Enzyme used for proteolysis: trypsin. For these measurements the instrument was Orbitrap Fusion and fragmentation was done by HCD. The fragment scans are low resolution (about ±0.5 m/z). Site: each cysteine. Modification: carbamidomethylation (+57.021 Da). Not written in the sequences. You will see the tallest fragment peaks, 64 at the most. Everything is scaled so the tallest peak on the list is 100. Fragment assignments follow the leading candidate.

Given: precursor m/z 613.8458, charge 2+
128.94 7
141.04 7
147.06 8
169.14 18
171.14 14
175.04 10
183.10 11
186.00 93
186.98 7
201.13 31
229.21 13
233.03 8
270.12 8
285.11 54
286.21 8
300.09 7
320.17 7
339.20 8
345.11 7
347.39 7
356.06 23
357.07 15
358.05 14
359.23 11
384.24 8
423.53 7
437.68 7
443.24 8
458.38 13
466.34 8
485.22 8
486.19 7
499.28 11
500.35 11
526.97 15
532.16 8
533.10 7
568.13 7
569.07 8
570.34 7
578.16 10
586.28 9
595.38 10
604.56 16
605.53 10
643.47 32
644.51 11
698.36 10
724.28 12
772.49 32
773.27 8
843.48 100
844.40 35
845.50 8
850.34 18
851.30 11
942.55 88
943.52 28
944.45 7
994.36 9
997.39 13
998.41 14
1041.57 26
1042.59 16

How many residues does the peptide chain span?
It contains 12 residues.

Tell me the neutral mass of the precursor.
Computed: 1225.677 Da. Method: (m/z − 1.00728) × 2.

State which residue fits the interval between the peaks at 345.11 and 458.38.
Observed 113.27, residue mass 113.08, matched to leucine or isoleucine (L/I).

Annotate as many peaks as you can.
ion	m/z
b2-NH3	169.14
y1	175.04
b2	186.00
y2-NH3	229.21
b3	285.11
y3	345.11
b4	384.24
y4	458.38
y5	586.28
y6	643.47
y6 iso1	644.51
y7	772.49
y8	843.48
y8 iso1	844.40
y9	942.55
y9 iso1	943.52
y10	1041.57
y10 iso1	1042.59

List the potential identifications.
{"GQVVAEGQIVAR": "almost certain"}

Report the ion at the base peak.
It is y8 at m/z 843.48: the last 8 residues (AEGQIVAR), charge 1+.

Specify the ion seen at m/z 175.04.
The peak at m/z 175.04 is the ion y1, which here means the last residue (R), charge 1+.